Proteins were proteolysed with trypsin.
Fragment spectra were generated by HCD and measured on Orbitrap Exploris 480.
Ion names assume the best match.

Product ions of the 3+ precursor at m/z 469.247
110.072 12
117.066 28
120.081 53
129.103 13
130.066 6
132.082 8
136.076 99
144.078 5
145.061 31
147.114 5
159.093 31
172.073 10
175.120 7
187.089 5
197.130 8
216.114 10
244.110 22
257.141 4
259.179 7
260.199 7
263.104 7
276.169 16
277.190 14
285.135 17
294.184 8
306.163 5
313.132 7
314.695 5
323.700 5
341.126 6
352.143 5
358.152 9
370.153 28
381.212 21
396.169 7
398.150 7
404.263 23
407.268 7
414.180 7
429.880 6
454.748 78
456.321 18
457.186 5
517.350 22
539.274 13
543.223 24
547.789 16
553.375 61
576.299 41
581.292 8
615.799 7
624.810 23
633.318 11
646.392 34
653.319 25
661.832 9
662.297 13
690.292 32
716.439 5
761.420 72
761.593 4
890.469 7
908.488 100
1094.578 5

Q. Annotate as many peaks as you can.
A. y1 147.114, y2 260.199, y4 456.321, y5 553.375, y5++ 277.190, y6 716.439, b2 285.135, b3 414.180, b4 543.223, b5 690.292, y1-H2O 129.103, b3-H2O 396.169, a2 257.141, a5 662.297, int(PPV) 294.184, int(PPVI) 407.268, imm. H 110.072, imm. F 120.081, imm. Y 136.076

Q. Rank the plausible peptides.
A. HFEEFYPPVIK (prob. 0.99)

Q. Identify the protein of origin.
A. Dissimilatory-type sulfite reductase subunit beta (dsrB, A0A4P6HUH6, Solidesulfovibrio carbinolicus), residues 25 to 35.

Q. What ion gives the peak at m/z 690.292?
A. It is b5 at m/z 690.292: the first 5 residues (HFEEF), charge 1+.

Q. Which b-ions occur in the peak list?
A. b2, b3, b4 and b5.

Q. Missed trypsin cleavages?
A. The peptide contains none.